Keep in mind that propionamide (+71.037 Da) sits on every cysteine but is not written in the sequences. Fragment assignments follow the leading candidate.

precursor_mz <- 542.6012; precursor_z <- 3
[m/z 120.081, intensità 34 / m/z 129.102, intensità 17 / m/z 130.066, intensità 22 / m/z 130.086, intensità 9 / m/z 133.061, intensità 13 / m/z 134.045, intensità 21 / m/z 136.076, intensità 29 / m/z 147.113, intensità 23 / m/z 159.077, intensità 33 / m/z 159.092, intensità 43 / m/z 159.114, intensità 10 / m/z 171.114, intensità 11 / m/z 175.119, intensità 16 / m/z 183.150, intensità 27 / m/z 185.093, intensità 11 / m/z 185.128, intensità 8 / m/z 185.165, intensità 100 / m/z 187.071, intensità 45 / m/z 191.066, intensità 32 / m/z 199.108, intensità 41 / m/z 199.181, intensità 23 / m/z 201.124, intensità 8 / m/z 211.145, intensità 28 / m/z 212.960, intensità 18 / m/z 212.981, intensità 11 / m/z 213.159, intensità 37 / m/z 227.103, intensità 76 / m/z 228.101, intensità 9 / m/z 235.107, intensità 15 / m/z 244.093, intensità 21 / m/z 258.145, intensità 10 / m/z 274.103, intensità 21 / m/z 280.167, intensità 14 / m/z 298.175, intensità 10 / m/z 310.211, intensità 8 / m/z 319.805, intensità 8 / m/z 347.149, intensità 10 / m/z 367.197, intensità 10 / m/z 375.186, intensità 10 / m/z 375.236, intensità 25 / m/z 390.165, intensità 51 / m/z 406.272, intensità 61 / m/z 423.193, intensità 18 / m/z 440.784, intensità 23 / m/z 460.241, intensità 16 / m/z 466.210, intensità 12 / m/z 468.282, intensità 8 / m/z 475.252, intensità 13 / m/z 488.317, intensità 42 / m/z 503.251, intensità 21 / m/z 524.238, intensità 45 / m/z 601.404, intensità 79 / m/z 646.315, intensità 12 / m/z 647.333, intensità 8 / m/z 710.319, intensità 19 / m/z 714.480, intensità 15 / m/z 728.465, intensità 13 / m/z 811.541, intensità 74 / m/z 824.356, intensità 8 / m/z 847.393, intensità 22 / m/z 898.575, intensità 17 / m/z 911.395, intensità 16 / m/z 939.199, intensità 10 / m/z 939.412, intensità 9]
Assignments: y1 147.11, y3 423.19, y4 524.24, y5 710.32, y6 824.36, y7 911.40, b2 213.16, b3 310.21, y1-18 129.10, y1-17 130.09, y2-18 258.15, y2-17^2 130.07, y4-64 460.24, y5-64 646.32, y5-17^2 347.15, y7-64 847.39, a2 185.17, int(PEY) 390.17, int(LPEY) 503.25, imm Y 136.08, imm W 159.09
Hits:
1. VLPEYLSNWTM(ox)EK, probability 99%
Chemical formula: C74H112N16O23S
Precursor mass error: +0.7 ppm
Explained intensity: 35%
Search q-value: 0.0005
Species: Bos taurus
Observed mass: 1624.782 Da

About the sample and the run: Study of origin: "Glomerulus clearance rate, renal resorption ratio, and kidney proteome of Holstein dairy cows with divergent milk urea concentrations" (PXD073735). The sample comes from Bos taurus. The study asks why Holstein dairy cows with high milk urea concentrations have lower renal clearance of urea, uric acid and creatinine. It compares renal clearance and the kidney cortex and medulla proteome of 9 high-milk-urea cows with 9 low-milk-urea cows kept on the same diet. Experimental condition: strain: German Holstein; material: kidney cortex and medulla; medium: total mixed ration, 15% crude protein. Protease: trypsin. The mass spectrometer was Q Exactive HF.